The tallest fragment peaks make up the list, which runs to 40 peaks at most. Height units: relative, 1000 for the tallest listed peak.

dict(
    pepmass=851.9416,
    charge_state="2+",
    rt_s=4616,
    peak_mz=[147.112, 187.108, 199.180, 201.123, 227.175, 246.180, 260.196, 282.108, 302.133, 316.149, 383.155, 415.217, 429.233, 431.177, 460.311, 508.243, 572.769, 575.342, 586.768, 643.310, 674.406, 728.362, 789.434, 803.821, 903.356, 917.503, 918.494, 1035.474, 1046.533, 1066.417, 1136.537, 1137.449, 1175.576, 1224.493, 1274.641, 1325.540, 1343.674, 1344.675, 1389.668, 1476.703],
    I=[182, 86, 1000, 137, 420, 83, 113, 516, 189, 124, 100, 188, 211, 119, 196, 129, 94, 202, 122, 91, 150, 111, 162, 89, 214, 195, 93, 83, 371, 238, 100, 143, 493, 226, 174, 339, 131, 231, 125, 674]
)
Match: IISDVEEQDVDTVIK (almost certain)
Elemental formula: C73H123N17O29 | Error: +0.8 ppm | Matched intensity: 61% | Bond coverage: 11 of 14 | Protein's organism: Rattus norvegicus
Marked peaks: a2 (199.18), y13 (1476.70), y10 (1175.58), b2 (227.18), y9 (1046.53), b4 (429.23), y5 (575.34), y4 (460.31), SDV internal (302.13), ISDV internal (415.22), y1 (147.11), y11 (1274.64), y7 (789.43), y6 (674.41), IS internal (201.12), y12 (1389.67), ISD internal (316.15), SDVE internal (431.18), y2 (260.20)

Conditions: The sample material stems from Rattus norvegicus. Sample details: material: beta cell line (insulinoma cells); extract: anti-FLAG co-immunoprecipitate, on-bead tryptic digest. The protein sample was treated with trypsin for digestion. MS/MS on Q Exactive, fragmentation by HCD.